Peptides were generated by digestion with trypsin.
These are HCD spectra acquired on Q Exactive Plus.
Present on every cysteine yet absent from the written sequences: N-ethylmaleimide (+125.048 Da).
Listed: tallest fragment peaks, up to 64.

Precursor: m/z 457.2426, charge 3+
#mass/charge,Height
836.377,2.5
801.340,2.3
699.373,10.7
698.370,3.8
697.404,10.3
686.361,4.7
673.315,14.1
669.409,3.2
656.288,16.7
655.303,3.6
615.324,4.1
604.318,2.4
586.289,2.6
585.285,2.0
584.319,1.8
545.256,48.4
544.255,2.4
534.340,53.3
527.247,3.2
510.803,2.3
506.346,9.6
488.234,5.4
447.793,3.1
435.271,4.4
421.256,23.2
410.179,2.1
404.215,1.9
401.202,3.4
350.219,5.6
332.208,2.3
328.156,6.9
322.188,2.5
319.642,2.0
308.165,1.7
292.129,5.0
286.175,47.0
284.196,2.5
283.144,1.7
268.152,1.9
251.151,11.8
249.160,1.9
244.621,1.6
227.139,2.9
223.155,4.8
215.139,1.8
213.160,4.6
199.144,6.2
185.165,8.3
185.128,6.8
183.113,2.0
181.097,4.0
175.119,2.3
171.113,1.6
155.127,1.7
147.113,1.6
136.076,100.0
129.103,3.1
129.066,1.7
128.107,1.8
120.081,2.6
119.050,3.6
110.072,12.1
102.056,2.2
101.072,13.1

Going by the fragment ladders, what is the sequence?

The precursor ion at m/z 457.2426 carries charge 3+, so its neutral mass is 1368.706 Da.

y ladder, starting at 19.018 for water plus a proton, read from the C-terminus:
y1 185.128: +166.110 = R(+10.01)
y2 286.175: +101.047 = T
y3 401.202: +115.027 = D
y4 488.234: +87.032 = S
y5 545.256: +57.022 = G
y6 673.315: +128.059 = Q
y7 836.377: +163.062 = Y
Subtract the last y ion from the whole peptide (MH+): 533.34 = unidentified residues

The b series is read from the N-terminus and starts from a proton (1.007):
b2 251.151: +250.144 = a gap that could be H + L/I
b3 350.219: +99.068 = V
b4 421.256: +71.037 = A
b5 534.340: +113.084 = L/I
b6 697.404: +163.064 = Y

These singly charged ions give only part of the sequence: {250.144}VALYQGSDTR(+10.01). Each L may be isoleucine.

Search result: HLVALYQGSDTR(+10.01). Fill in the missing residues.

The gap of 250.144 is HL, calculated 250.143.
Whole peptide: calculated 1368.703 Da, measured 1368.706.

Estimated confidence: 0.99
Identified fragments:
ion	m/z
imm(Q)	101.072
imm(H)	110.072
imm(Y)	136.076
internal VA	171.113
y1	185.128
internal LV-CO	185.165
internal LV	213.160
a2	223.155
y4^2	244.621
b2	251.151
internal LVA	284.196
y2	286.175
internal YQ	292.129
y6-H2O^2	328.156
b3-H2O	332.208
b3	350.219
y3	401.202
y7-NH3^2	410.179
b4	421.256
y4	488.234
a5	506.346
y5-H2O	527.247
b5	534.340
y5	545.256
y6-H2O	655.303
y6-NH3	656.288
a6	669.409
y6	673.315
b6	697.404
y7	836.377